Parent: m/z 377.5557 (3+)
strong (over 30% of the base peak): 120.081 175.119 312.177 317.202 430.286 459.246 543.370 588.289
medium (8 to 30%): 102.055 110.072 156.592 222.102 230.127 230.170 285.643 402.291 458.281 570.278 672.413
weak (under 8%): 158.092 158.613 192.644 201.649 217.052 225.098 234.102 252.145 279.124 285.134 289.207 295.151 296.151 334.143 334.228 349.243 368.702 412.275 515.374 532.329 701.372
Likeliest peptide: (+229.16)-SILEFHR 0.99
Monoisotopic mass: 1129.6447 Da
Bond coverage: 6 of 6
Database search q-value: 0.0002
Neutral mass: 1129.645 Da
Stretches of unproven order: none
Interpreted peaks: 430.29 [b2], 459.25 [y3], 175.12 [y1], 588.29 [y4], 120.08 [immonium F], 317.20 [b1], 312.18 [y2], 543.37 [b3], 102.06 [immonium E], 402.29 [a2], 110.07 [immonium H], 230.13 [y3 2+], 672.41 [b4], 570.28 [y4-H2O], 156.59 [y2 2+], 230.17 [tag ion], 285.64 [y4-H2O 2+], 412.28 [b2-H2O], 295.15 [y2-NH3], 285.13 [int FH], 158.09 [y1-NH3], 701.37 [y5], 515.37 [a3], 289.21 [a1]

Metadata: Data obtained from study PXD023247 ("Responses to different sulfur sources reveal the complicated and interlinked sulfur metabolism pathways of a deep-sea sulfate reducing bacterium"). The specimen is from Oceanidesulfovibrio marinus. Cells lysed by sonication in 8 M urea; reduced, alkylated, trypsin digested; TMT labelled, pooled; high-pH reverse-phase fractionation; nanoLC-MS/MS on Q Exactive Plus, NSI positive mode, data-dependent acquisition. Sample details: run type: fraction series; strain: CS1; material: cells. Proteolysis was carried out with trypsin. Mass spectrometer: Q Exactive Plus. Fragmentation method: HCD.